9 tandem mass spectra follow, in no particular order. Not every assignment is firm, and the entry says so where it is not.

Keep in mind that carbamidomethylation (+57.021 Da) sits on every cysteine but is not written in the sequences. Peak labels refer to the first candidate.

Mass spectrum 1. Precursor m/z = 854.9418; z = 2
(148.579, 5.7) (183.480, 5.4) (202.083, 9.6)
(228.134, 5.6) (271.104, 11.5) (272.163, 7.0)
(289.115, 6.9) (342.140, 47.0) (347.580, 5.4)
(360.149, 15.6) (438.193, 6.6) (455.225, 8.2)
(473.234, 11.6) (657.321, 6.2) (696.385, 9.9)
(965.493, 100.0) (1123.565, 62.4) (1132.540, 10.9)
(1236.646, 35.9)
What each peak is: 1123.565 y10 | 1236.646 y11 | 473.234 b4 | 455.225 b4-H2O
Proposed sequence: KESQLNDTLFPTTSK (prob. 60%)

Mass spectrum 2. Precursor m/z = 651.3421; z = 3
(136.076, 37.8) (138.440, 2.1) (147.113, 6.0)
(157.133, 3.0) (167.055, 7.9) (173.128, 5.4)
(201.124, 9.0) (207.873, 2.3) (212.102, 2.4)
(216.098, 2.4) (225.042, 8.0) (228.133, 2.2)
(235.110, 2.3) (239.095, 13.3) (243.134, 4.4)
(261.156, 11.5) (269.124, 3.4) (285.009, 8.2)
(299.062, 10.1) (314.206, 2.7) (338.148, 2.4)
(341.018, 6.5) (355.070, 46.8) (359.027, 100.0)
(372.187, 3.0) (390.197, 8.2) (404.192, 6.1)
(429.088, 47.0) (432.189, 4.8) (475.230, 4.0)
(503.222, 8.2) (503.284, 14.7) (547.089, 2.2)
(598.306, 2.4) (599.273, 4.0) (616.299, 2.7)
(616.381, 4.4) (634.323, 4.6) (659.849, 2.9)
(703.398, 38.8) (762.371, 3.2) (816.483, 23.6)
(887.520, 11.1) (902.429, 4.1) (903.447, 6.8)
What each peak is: 147.113 y1 | 261.156 y2 | 390.197 y3 | 503.284 y4 | 703.398 y6 | 816.483 y7 | 887.520 y8 | 659.849 y13²⁺ | 201.124 b2 | 634.323 b6 | 902.429 b10 | 372.187 y3-H2O | 173.128 a2 | 212.102 int PGG | 269.124 int PGGG | 314.206 int ISI | 432.189 int PGGGY | 503.222 int PGGGYA | 136.076 Imm-Y
Proposed sequence: LSQFSAPGGGYAISIIENK (prob. 99%)

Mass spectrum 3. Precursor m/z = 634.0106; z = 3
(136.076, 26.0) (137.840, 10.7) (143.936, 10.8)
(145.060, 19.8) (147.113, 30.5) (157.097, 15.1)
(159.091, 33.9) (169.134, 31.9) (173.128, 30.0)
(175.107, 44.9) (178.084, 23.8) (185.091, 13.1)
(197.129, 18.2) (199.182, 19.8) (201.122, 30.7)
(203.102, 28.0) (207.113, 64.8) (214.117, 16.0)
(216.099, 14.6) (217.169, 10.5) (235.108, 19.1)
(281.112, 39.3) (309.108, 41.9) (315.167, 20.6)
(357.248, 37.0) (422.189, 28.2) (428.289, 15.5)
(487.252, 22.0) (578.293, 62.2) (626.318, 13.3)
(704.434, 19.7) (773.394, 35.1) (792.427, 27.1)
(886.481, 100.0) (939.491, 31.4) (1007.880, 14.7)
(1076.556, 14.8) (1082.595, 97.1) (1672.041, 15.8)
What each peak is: 147.113 y1 | 626.318 y5 | 773.394 y6 | 886.481 y7 | 1082.595 y9 | 203.102 b2 | 185.091 b2-H2O | 175.107 a2 | 315.167 int SLN
Proposed sequence: TTTSISLNPVLFDNHLK (prob. 90%)

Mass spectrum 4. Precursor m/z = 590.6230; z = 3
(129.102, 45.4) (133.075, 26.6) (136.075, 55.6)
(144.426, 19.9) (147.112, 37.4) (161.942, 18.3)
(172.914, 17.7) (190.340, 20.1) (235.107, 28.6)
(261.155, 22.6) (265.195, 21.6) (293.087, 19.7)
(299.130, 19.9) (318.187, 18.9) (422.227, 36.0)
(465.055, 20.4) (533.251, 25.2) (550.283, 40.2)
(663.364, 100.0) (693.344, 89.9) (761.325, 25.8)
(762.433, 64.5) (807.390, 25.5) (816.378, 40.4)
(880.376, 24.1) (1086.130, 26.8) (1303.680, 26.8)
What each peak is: 147.112 y1 | 422.227 y4 | 550.283 y5 | 663.364 y6 | 762.433 y7 | 129.102 y1-H2O | 533.251 y5-NH3 | 136.075 Imm-Y
Proposed sequence: YPSTNNTTEVIQSTSK (prob. 90%)

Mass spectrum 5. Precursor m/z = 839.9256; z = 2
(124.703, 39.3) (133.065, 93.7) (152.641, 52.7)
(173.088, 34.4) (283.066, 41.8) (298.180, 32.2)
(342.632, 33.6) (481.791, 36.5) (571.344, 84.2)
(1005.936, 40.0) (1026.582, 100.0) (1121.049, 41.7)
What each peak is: 571.344 y5 | 1026.582 y10
Proposed sequence: YNFNNPSASIPDLVK (prob. 60%)

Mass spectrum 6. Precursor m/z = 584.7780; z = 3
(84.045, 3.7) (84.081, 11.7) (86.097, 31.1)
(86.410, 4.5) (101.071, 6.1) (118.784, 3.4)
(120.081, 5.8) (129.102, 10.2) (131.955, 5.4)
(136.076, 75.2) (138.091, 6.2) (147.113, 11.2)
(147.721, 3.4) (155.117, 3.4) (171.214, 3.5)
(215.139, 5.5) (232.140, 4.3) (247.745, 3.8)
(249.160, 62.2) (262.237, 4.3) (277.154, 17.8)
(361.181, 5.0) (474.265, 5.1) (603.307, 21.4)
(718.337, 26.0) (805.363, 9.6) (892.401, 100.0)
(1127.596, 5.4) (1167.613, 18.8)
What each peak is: no assignments
Proposed sequence: unassigned

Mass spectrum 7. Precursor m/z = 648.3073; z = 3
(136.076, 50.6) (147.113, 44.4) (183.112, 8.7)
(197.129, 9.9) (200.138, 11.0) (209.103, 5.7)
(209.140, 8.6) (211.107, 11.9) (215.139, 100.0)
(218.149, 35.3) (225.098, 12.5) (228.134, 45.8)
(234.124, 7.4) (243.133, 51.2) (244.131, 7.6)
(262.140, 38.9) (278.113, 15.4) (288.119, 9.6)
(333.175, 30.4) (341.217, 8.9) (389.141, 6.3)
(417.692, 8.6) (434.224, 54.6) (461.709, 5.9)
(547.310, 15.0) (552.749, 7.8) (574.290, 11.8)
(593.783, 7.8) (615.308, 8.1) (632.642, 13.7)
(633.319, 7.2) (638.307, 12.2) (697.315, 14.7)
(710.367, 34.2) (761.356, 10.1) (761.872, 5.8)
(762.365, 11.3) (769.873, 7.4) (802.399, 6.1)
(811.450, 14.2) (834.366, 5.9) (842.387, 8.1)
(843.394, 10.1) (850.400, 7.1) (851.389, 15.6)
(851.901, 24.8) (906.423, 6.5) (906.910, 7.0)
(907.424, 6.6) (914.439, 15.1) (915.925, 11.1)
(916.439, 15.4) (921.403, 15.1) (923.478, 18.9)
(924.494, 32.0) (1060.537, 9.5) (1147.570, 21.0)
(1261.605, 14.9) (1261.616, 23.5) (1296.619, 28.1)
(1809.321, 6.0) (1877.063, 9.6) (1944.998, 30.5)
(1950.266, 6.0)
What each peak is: 147.113 y1 | 218.149 y2 | 333.175 y3 | 924.494 y8 | 1296.619 y11 | 907.424 y16²⁺ | 200.138 y2-H2O | 136.076 Imm-Y
Proposed sequence: EFEIAGEDQIFYPADAK (prob. 45%)

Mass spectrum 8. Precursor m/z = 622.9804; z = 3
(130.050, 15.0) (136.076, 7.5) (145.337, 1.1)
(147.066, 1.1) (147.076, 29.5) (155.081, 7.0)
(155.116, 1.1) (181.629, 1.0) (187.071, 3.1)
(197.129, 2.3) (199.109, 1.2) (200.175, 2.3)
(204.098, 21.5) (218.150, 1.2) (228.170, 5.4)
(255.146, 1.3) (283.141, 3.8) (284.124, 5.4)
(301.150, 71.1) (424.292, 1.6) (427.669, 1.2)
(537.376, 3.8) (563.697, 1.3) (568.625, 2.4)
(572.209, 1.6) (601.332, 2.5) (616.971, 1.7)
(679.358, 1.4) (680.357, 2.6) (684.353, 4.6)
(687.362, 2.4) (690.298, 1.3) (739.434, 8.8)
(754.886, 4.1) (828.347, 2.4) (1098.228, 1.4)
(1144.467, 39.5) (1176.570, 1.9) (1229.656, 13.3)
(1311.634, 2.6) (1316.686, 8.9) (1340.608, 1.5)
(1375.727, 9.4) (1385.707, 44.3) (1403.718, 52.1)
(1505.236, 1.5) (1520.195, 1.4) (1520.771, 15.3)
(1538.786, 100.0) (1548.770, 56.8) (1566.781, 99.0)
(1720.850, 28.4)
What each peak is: no assignments
Proposed sequence: unassigned

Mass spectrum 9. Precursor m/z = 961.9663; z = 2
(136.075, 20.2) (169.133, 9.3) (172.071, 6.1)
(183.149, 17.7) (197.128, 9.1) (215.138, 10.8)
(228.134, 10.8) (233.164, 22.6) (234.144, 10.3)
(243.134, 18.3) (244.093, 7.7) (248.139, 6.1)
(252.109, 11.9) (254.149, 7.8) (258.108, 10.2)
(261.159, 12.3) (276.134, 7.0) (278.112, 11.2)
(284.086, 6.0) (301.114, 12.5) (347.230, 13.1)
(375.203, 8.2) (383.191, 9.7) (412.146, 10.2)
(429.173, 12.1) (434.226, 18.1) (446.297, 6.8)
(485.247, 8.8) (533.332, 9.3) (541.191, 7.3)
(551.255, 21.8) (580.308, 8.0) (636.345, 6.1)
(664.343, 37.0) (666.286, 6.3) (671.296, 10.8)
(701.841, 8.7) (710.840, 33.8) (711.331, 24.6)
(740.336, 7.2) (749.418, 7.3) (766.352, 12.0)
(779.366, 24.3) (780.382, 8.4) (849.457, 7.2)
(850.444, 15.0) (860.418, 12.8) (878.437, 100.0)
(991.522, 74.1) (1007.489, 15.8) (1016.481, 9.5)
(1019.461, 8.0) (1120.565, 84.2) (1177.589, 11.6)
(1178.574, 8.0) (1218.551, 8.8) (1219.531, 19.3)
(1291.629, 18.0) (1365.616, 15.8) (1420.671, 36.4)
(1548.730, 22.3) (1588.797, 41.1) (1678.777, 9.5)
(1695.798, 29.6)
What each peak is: no assignments
Proposed sequence: no reliable match

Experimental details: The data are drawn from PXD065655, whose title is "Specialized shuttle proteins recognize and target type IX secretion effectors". Derived from Flavobacterium johnsoniae. Cleaved with trypsin. Spectra were acquired on Q Exactive Plus. Where isotope peaks gave a fragment's charge, it was converted to its singly charged m/z.